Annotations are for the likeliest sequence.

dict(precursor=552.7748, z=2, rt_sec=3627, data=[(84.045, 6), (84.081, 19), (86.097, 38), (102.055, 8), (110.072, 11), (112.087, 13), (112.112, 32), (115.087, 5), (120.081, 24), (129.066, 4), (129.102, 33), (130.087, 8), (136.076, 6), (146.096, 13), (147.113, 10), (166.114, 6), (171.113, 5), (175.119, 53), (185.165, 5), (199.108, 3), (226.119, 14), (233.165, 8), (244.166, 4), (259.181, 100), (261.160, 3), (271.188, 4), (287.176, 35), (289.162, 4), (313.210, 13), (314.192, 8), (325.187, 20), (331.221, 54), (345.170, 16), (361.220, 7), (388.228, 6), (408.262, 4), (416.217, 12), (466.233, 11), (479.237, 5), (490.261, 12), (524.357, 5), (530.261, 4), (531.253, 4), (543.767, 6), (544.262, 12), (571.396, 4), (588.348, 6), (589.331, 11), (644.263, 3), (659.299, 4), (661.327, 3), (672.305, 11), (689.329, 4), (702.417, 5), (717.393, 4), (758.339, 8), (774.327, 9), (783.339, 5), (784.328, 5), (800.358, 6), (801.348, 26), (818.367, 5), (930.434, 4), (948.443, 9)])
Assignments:
m/z 175.119: y1 +R
m/z 331.221: y2 +R
m/z 689.329: y5 +NED
m/z 345.170: y5++
m/z 818.367: y6 +E
m/z 466.233: y7++ +L
m/z 287.176: b2 +(+26)-FL
m/z 416.217: b3 +E
m/z 530.261: b4 +N
m/z 659.299: b5 +E
m/z 774.327: b6 +D
m/z 930.434: b7 +R
m/z 313.210: y2-H2O
m/z 314.192: y2-NH3
m/z 672.305: y5-NH3
m/z 800.358: y6-H2O
m/z 801.348: y6-NH3
m/z 146.096: a1
m/z 259.181: a2
m/z 388.228: a3
m/z 543.767: precursor-H2O++
m/z 544.262: precursor-NH3++
m/z 84.045: imm(E-H2O)
m/z 86.097: imm(L/I)
m/z 102.055: imm(E)
m/z 112.087: imm(R-NH3)
m/z 120.081: imm(F)
Proposed sequence: (+26)-FLENEDRR, 85%
PTMs: an acetaldehyde adduct on the N-terminus | Explained intensity: 63% | Bond coverage: 7 of 7 | Organism: Homo sapiens | Order not shown by the fragments: none

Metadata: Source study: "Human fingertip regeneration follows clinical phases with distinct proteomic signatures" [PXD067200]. The sample was sourced from Homo sapiens. Recorded for this sample: material: wound fluid; clinical group: fingertip amputation wound; treatment: silicone finger cap. Protease used: trypsin. Analysis was carried out on Q Exactive HF.